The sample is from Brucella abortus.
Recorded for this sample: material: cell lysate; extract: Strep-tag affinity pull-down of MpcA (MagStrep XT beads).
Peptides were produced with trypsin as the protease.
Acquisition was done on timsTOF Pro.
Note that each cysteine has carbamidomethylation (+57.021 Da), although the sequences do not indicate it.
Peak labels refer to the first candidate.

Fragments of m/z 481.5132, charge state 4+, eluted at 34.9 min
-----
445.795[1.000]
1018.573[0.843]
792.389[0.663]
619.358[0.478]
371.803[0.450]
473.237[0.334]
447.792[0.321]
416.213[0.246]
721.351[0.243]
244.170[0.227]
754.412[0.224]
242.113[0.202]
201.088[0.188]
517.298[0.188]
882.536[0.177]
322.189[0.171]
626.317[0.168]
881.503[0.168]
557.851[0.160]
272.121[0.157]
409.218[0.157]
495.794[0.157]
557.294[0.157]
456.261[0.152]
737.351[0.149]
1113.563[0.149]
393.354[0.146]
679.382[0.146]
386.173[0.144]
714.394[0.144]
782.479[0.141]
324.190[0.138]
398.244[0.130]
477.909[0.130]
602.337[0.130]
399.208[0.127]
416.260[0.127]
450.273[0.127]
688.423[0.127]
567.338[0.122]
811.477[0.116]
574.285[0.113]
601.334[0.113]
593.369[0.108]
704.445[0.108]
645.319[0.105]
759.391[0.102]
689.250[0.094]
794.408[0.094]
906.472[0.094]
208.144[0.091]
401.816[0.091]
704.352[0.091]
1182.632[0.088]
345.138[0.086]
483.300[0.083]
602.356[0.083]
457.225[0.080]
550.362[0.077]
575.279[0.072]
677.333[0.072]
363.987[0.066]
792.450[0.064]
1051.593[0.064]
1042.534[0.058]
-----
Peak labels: 272.121 -> b3, 322.189 -> int LAH, 409.218 -> int SLAH, 416.213 -> y4, 473.237 -> y5, 557.294 -> y11++, 574.285 -> y6, 619.358 -> int PISLAH, 679.382 -> b7-H2O, 721.351 -> y7, 754.412 -> b15++, 792.389 -> y8, 792.450 -> b8-H2O, 881.503 -> b9, 1018.573 -> b10, 1042.534 -> y10, 1113.563 -> y11
Call: AAEKPISLAHIAFTGPDGK (confidence 0.99)
PTMs: none
Elemental formula: C87H139N23O26
Intensity explained: 38%
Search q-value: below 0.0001
Protein match: Thiol:disulfide interchange protein, hypothetical (BruAb1_1956, Q57AS4)
Protein positions: 90-108
Organism: Brucella abortus
Precursor neutral mass: 1922.024 Da